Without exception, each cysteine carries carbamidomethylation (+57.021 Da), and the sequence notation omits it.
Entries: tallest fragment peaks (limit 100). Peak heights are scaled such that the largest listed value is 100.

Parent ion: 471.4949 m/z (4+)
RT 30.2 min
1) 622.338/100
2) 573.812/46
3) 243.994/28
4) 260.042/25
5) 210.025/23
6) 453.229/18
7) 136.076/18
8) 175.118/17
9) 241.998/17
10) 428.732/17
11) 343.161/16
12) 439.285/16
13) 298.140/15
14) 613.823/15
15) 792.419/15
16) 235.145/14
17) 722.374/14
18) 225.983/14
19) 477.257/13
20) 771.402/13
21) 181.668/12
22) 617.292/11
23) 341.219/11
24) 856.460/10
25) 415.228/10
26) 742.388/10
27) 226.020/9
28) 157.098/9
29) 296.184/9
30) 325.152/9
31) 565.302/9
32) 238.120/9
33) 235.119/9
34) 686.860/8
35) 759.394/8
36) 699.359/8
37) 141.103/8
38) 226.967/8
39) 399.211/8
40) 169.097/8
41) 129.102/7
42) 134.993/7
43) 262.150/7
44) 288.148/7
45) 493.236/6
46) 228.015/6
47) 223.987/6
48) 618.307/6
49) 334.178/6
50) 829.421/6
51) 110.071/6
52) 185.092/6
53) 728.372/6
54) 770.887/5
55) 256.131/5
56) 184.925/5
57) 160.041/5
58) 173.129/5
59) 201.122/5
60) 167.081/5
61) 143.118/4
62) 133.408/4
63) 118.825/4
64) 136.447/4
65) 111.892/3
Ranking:
- PSASPAEPPTRPAPQHSR (99%)
Modified residues: none
Chemical formula: C80H127N27O26
Cleavages seen: 11 of 17
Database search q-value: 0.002
Protein match: ESX-1 secretion-associated protein EspI (espI, P9WJC5)
Protein's organism: Mycobacterium tuberculosis
Observed mass: 1881.950 Da
Order not fixed by the main ion series: P1-S2, P9-R11, P12-Q15
Assignments: y1 175.118; y2 262.150; y3 399.211; y7 792.419; y10++ 573.812; y11++ 622.338; y11+++ 415.228; y12++ 686.860; y13++ 722.374; b2 185.092; b3 256.131; b4 343.161; y10-NH3++ 565.302; y11-NH3++ 613.823; b2-H2O 167.081; b3-H2O 238.120; b4-H2O 325.152; b6-H2O 493.236; a2 157.098; int(PA-CO) 141.103; int(PA) 169.097; int(PAE) 298.140; H immonium 110.071

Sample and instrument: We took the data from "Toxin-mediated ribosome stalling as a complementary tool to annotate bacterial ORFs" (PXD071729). Species: Mycobacterium tuberculosis H37Rv. The peptides come from proteins digested with trypsin. Mass spectrometer used: Orbitrap Eclipse.